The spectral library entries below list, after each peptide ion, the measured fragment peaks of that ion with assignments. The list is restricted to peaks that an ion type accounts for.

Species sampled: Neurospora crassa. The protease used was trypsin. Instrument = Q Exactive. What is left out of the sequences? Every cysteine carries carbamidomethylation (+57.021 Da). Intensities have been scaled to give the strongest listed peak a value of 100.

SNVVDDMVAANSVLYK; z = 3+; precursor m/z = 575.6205
104.053   33 [immonium M]
115.087   15 [internal AA-CO]
129.103   33 [y1-H2O]
130.087   21 [y1-NH3]
136.076   24 [immonium Y]
143.082   10 [internal AA]
147.113   31 [y1]
171.149   9 [internal VV-CO]
184.073   9 [b2-H2O]
185.055   8 [b2-NH3]
186.087   8 [internal AN]
187.108   8 [internal SV]
199.144   4 [internal VV]
202.083   100 [b2]
231.061   4 [internal DD]
255.109   10 [internal ANS-H2O]
273.119   8 [internal ANS]
273.155   9 [a3]
283.141   14 [b3-H2O]
301.151   62 [b3]
310.176   39 [y2]
330.130   25 [internal VDD]
344.155   8 [internal AANS]
362.102   10 [internal DDM]
400.218   13 [b4]
423.260   30 [y3]
429.197   10 [internal VVDD]
461.170   4 [internal VDDM]
522.328   5 [y4]
609.360   13 [y5]
630.274   9 [b6]
723.401   23 [y6]
744.284   8 [b7-NH3]
761.311   11 [b7]
794.442   31 [y7]
865.478   41 [y8]
Confidence: 99%

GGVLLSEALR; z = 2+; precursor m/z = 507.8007
102.055   2 [immonium E]
158.093   7 [y1-NH3]
175.119   47 [y1]
183.113   8 [internal LS-H2O]
185.129   3 [internal AL]
186.124   8 [a3]
199.181   43 [internal LL-CO]
201.124   3 [internal LS]
214.119   67 [b3]
217.082   3 [internal SE]
227.175   19 [internal LL]
271.176   7 [y2-NH3]
288.119   14 [internal SEA]
288.202   3 [y2]
299.208   17 [a4]
312.154   2 [internal LSE-H2O]
327.202   17 [b4]
330.165   2 [internal LSE]
342.214   7 [y3-NH3]
359.240   21 [y3]
401.203   3 [internal LSEA]
488.284   12 [y4]
575.316   100 [y5]
670.384   7 [y6-H2O]
688.400   87 [y6]
801.483   45 [y7]
Confidence: 99%

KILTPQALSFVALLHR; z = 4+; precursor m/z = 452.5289
101.071   12 [immonium Q]
110.072   16 [immonium H]
120.081   100 [immonium F]
157.134   18 [internal AL-CO]
173.129   5 [internal LS-CO]
175.119   48 [y1]
183.113   6 [internal LS-H2O]
185.129   18 [internal AL]
201.123   7 [internal LS]
207.113   40 [internal SF-CO]
219.150   12 [internal FV-CO]
226.119   22 [internal PQ]
235.108   23 [internal SF]
247.144   6 [internal FV]
251.150   3 [internal LH]
269.676   3 [y4^2]
295.151   10 [y2-NH3]
297.157   8 [internal PQA]
305.196   6 [y5^2]
312.178   21 [y2]
334.176   7 [internal SFV]
337.259   5 [b3-H2O]
354.729   5 [y6^2]
355.270   6 [b3]
425.262   28 [y3]
428.323   7 [a4]
438.308   20 [b4-H2O]
456.319   32 [b4]
471.780   9 [y8^2]
538.347   27 [y4]
553.373   3 [b5]
592.357   3 [y5-NH3]
609.384   75 [y5]
681.426   8 [b6]
708.453   41 [y6]
752.462   5 [b7]
855.520   10 [y7]
942.552   21 [y8]
Confidence: 99%